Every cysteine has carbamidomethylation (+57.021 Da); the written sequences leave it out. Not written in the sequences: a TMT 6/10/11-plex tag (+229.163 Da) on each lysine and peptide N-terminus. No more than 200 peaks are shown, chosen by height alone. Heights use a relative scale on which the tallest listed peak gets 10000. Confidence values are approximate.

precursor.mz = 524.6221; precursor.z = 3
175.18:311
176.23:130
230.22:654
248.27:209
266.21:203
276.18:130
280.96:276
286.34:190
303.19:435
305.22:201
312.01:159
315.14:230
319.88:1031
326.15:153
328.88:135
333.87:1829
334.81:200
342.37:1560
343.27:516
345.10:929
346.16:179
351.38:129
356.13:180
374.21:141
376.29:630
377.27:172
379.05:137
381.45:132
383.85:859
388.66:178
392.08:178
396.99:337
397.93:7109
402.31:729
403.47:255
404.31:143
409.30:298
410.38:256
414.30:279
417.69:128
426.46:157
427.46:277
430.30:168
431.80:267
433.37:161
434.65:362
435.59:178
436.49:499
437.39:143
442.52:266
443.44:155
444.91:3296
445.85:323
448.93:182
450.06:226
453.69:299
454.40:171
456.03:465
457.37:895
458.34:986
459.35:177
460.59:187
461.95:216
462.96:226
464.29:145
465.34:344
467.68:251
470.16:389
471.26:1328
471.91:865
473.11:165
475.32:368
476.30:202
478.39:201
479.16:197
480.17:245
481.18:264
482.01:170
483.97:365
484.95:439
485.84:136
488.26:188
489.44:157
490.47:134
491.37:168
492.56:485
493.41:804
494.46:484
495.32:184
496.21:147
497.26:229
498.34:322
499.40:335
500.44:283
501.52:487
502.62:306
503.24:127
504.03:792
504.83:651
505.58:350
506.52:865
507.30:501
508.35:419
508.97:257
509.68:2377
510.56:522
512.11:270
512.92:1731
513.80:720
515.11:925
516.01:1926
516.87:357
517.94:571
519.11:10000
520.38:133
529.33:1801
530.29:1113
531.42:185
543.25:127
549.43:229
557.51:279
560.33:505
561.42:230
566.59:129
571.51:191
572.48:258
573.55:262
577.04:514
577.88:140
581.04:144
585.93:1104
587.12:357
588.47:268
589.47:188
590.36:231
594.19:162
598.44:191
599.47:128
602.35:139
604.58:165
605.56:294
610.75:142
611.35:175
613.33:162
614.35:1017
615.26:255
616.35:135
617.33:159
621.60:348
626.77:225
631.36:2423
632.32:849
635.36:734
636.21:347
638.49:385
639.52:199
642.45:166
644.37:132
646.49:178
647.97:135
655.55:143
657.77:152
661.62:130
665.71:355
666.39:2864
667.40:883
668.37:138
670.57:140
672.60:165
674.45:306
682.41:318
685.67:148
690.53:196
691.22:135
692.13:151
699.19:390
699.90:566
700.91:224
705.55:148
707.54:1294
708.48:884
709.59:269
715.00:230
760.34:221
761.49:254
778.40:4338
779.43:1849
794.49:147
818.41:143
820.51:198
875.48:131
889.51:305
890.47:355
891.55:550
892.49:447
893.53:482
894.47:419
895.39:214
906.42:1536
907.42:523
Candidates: {"DLAHQFTQVQR": 0.99}
Elemental formula: C66[13C]4H111N20[15N]O20 | Share of listed intensity explained: 37% | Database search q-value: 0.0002 | Precursor neutral mass: 1570.844 Da | Order not shown by the fragments: none
Assignments: 175.18: y1, 303.19: y2, 333.87: b4++, 345.10: b1, 397.93: b5++, 402.31: y3, 403.47: y3 isotope, 444.91: y7-H2O++, 458.34: b2, 459.35: b2 isotope, 471.26: b6++, 512.92: b7-H2O++, 529.33: b3, 530.29: y4, 531.42: y4 isotope, 585.93: b8++, 614.35: y10++ or y5-NH3, 631.36: y5, 632.32: y5 isotope, 666.39: b4, 667.40: b4 isotope, 778.40: y6, 779.43: y6 isotope, 906.42: y7, 907.42: y7 isotope

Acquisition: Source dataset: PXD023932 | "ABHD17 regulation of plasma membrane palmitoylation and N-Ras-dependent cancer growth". Sample from Homo sapiens. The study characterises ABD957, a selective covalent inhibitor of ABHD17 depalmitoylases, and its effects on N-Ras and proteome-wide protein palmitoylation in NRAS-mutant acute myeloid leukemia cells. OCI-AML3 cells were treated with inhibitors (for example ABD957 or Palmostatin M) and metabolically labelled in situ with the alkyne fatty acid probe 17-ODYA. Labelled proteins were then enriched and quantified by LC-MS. Sample conditions: strain: OCI-AML3; material: cells. The peptides result from digestion with trypsin. Dissociation method: CID. Fragment tolerance: 0.5 m/z.